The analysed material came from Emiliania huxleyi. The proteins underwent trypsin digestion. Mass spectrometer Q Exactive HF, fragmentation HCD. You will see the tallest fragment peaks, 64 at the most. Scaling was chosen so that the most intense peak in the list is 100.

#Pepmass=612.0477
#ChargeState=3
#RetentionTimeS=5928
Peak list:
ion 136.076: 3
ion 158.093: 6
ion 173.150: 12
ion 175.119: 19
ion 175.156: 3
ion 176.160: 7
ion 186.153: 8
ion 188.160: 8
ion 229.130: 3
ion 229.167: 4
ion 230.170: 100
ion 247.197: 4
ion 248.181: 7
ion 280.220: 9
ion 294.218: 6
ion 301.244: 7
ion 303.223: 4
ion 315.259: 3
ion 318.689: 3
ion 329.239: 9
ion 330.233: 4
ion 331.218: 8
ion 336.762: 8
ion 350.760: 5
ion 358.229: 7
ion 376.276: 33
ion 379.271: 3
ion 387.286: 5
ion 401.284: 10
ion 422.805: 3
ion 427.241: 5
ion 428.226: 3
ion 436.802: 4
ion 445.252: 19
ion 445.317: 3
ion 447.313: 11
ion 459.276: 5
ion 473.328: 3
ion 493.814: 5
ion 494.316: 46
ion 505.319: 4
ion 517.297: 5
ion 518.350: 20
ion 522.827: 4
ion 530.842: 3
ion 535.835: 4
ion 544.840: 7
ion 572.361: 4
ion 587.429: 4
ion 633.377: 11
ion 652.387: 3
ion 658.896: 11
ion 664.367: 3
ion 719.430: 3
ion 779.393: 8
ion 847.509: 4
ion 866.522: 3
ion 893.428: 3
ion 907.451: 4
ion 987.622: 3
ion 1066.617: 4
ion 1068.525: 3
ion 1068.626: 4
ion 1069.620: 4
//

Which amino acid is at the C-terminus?
K (lysine).

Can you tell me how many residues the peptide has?
Its length is 11 residues.

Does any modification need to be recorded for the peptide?
The answer is yes: a TMT 6/10/11-plex tag on the N-terminus, a TMT 6/10/11-plex tag on K1 and a TMT 6/10/11-plex tag on K11.

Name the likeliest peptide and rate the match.
[+229.1629]-K[+229.1629]LTADTIDAAK[+229.1629]
Confidence in the match: 99%

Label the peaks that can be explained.
376.276 = y1+; 447.313 = y2+; 518.350 = y3+; 633.377 = y4+; 847.509 = y6+; 587.429 = b1+; 294.218 = b1++; 350.760 = b2++; 401.284 = b3++; 436.802 = b4++; 987.622 = b5+; 494.316 = b5++; 544.840 = b6++; 658.896 = b8++; 535.835 = b6-H2O++; 230.170 = intact tag
Probably co-isolated: [+229.1629]-TWFDQAAR, 2+, precursor 612.32. Ions: 175.119 = y1+; 445.252 = y4+; 517.297 = b2+; 664.367 = b3+; 779.393 = b4+; 893.428 = y7+; 907.451 = b5+